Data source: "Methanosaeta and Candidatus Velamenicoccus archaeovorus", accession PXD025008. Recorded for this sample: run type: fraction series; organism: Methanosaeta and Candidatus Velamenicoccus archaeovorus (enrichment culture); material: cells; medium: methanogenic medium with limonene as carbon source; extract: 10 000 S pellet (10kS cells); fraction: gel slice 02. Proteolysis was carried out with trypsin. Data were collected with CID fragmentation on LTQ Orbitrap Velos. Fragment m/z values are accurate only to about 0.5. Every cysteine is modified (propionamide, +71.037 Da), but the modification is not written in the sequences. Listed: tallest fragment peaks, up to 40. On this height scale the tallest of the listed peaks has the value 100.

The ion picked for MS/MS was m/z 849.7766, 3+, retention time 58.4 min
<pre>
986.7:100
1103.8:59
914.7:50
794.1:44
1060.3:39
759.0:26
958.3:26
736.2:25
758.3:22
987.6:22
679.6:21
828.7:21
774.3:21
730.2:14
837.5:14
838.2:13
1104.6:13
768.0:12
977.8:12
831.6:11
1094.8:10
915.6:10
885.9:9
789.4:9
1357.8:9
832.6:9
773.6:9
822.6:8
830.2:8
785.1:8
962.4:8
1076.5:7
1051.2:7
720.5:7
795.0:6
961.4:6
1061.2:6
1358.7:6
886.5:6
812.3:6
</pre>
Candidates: {"LDISM(+15.99)GSGALAGTPIASSIYTHQIK": "confident, 99%"}
PTMs: oxidation on M5
Molecular formula: C111H183N29O37S
Calculated monoisotopic mass: 2546.3050 Da
Mass error: +1.1 ppm
Explained intensity: 66%
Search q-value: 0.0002
Stretches of unproven order: D2-I3, A9-L10, P14-A16, S17-I19, Y20-K25
Matched peaks:
  986.7 y20^2
  1103.8 y22^2
  914.7 y18^2
  794.1 y15^2
  1060.3 y21^2
  958.3 y19^2
  736.2 y22^3 or b16^2
  758.3 y14^2
  679.6 y12^2
  730.2 y13^2
  977.8 y20-H2O^2
  885.9 y17^2
  789.4 y6
  1357.8 y12
  785.1 y15-H2O^2
  1076.5 y9
  1051.2 y21-H2O^2
  720.5 b7
  1358.7 y12 iso1
  812.3 y24^3